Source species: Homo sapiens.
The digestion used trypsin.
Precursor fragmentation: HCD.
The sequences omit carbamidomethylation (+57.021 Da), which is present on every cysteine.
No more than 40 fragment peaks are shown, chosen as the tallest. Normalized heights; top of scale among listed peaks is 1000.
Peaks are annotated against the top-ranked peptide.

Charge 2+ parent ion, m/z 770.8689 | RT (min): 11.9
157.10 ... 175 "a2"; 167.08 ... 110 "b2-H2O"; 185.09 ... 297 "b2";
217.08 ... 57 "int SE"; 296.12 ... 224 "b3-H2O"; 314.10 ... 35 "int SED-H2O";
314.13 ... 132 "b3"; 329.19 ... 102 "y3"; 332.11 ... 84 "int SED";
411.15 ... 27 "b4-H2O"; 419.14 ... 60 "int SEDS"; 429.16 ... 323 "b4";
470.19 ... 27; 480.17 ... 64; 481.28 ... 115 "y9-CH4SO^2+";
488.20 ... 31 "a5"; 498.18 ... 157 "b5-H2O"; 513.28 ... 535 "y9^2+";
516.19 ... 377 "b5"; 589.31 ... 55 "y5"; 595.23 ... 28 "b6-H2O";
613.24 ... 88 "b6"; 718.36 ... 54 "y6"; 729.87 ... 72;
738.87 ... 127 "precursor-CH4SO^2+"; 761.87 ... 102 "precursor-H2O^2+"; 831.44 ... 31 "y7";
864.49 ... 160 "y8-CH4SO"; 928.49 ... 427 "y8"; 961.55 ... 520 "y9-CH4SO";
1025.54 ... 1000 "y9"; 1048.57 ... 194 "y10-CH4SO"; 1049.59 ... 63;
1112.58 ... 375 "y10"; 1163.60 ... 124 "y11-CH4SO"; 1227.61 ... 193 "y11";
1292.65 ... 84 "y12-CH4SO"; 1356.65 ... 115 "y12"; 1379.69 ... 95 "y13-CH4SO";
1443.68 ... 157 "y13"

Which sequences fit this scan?
PSEDSPPLEM(+15.99)LGPR
Confidence: 99%

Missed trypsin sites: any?
There are none.